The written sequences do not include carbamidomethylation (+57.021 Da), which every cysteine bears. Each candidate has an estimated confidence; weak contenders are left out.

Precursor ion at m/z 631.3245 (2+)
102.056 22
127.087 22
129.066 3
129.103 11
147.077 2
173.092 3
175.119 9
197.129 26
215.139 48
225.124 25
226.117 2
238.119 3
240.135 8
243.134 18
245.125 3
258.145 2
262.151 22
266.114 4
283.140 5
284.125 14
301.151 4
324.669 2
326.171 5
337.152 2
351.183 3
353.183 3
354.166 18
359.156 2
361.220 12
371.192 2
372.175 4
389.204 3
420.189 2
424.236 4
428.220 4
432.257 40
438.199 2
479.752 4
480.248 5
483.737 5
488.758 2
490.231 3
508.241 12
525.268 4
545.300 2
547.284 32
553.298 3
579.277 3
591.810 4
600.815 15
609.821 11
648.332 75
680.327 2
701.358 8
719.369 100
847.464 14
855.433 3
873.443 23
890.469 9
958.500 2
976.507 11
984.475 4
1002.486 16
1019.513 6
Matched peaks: y1+ +R = 175.119, y2+ +S = 262.151, y3+ +V = 361.220, y4+ +A = 432.257, y5+ +D = 547.284, y6+ +T = 648.332, y6++ = 324.669, y7+ +A = 719.369, y8+ +K(carb) = 890.469, y9+ +E = 1019.513, b2+ +EL = 243.134, b3+ +E = 372.175, y2-NH3+ = 245.125, y7-H2O+ = 701.358, y7-H2O++ = 351.183, y8-NH3+ = 873.443, y9-NH3+ = 1002.486, b2-H2O+ = 225.124, b3-H2O+ = 354.166, b4-H2O+ = 525.268, a1+ = 102.056, a2+ = 215.139, internal AT = 173.092, internal AVS-H2O = 240.135, internal AVS = 258.145, internal EK(carb)-H2O = 283.140, internal EK(carb) = 301.151, internal ATDA = 359.156
Rank 1: ELEK(carb)ATDAVSR
Reliability: fairly high, 90%
Mods: carbamylation on K4
Elemental formula: C51H88N16O21
Theoretical neutral mass: 1260.6310 Da
Mass error: +2.7 ppm
Bonds covered: 9 of 10
Protein: F420-dependent methylenetetrahydromethanopterin dehydrogenase (mtd, Q6M099)
Position in protein: 247-257
Taxon: Methanococcus maripaludis

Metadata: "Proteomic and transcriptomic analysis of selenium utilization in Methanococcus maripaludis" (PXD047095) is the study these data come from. Species of origin: Methanococcus maripaludis. Conditions of this sample: strain: JJ (DSM 2067); genome: CP026606; material: cells; medium: McSe medium. Proteins were cut into peptides with trypsin. MS/MS on Q Exactive, fragmentation by HCD.